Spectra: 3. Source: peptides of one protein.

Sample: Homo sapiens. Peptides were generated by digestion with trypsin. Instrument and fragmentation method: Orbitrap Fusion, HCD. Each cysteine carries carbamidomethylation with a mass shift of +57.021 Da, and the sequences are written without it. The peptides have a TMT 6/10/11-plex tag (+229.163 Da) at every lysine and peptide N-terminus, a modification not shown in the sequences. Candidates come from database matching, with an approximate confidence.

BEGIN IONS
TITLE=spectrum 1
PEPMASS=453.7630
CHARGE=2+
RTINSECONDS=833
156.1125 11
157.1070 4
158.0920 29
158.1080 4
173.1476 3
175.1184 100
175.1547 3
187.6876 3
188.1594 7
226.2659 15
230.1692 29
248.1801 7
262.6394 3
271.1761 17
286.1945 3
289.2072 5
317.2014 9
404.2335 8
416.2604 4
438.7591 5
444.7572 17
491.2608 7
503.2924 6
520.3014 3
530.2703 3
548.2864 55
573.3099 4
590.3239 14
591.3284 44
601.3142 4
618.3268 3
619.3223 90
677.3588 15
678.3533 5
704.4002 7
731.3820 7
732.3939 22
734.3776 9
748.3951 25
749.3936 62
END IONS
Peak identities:
y1	175.1184
y4	416.2604
y5	503.2924
y6	590.3239
b1	317.2014
b2	404.2335
b3	491.2608
b4	548.2864
b5	619.3223
y1-H2O	157.1070
y1-NH3	158.0920
y2-NH3	271.1761
b4-H2O	530.2703
b5-H2O	601.3142
a1	289.2072
a5	591.3284
p-H2O++	444.7572
whole tag	230.1692
Best candidate: SSSGALR (0.99)

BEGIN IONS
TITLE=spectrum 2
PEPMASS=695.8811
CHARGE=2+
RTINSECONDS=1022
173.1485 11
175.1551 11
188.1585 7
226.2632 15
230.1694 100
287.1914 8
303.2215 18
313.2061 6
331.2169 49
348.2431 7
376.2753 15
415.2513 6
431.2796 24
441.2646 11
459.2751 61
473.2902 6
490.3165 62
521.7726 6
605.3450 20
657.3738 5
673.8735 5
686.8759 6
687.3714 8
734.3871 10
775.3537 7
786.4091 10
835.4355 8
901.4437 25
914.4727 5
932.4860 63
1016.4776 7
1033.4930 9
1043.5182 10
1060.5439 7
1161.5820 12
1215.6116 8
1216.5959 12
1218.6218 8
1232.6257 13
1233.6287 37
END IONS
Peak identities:
y1	376.2753
y2	490.3165
y3	605.3450
y4	734.3871
y5	835.4355
y6	932.4860
y7	1060.5439
b1	331.2169
b2	459.2751
b4	657.3738
b5	786.4091
b6	901.4437
y2-NH3	473.2902
y6-H2O	914.4727
y7-NH3	1043.5182
y7-H2O++	521.7726
b2-H2O	441.2646
a1	303.2215
a2	431.2796
p-H2O++	686.8759
p-NH3++	687.3714
whole tag	230.1694
Best candidate: TQPTEDNK (0.99)

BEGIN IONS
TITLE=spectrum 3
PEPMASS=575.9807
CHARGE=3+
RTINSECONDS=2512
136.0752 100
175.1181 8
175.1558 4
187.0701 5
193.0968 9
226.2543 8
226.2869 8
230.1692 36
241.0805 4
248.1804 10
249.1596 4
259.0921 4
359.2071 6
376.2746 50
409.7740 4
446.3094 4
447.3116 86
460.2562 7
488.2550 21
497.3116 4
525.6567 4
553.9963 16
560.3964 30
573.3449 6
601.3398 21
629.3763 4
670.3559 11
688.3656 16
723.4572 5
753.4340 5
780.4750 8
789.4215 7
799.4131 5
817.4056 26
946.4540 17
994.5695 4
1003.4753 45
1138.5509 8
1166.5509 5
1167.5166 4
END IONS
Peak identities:
y1	376.2746
y2	447.3116
y3	560.3964
y4	723.4572
y5	780.4750
b1	359.2071
b2	488.2550
b3	601.3398
b4	688.3656
b5	817.4056
b6	946.4540
b7	1003.4753
b8	1166.5509
b4-H2O	670.3559
a2	460.2562
a3	573.3449
a5	789.4215
a8	1138.5509
EG internal	187.0701
EE-H2O internal	241.0805
EE internal	259.0921
Imm-Y	136.0752
whole tag	230.1692
Best candidate: EELSEEGYLAK (0.99)

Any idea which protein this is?
DNA (cytosine-5)-methyltransferase 1 (DNMT1, P26358).